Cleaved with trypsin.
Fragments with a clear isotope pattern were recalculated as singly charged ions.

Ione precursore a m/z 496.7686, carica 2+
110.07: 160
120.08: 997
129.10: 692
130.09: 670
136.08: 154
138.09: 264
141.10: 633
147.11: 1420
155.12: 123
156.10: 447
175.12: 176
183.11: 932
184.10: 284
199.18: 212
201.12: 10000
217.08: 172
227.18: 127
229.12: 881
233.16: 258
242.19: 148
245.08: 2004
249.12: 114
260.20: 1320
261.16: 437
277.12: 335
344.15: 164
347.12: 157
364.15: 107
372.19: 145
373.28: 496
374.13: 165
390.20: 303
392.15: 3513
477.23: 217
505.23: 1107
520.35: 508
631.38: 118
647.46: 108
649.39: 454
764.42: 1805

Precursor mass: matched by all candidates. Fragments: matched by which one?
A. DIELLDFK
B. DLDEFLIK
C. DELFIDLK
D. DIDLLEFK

Selected: B, DLDEFLIK. Ion matches (b and y): 3 for A, 8 for B, 4 for C and 5 for D.

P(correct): 0.99
Fragment annotation: 120.08 -> immonium F | 129.10 -> y1-H2O+ | 130.09 -> y1-NH3+ | 147.11 -> y1+ | 199.18 -> internal-LI-CO | 201.12 -> a2+ | 217.08 -> internal-DE-CO | 227.18 -> internal-LI | 229.12 -> b2+ | 233.16 -> internal-FL-CO | 242.19 -> y2-H2O+ | 245.08 -> internal-DE | 249.12 -> internal-EF-CO | 260.20 -> y2+ | 261.16 -> internal-FL | 277.12 -> internal-EF | 344.15 -> b3+ | 372.19 -> internal-EFL-H2O | 373.28 -> y3+ | 374.13 -> internal-DEF-H2O | 390.20 -> internal-EFL | 392.15 -> internal-DEF | 505.23 -> internal-LDEF | 520.35 -> y4+ | 631.38 -> y5-H2O+ | 649.39 -> y5+ | 764.42 -> y6+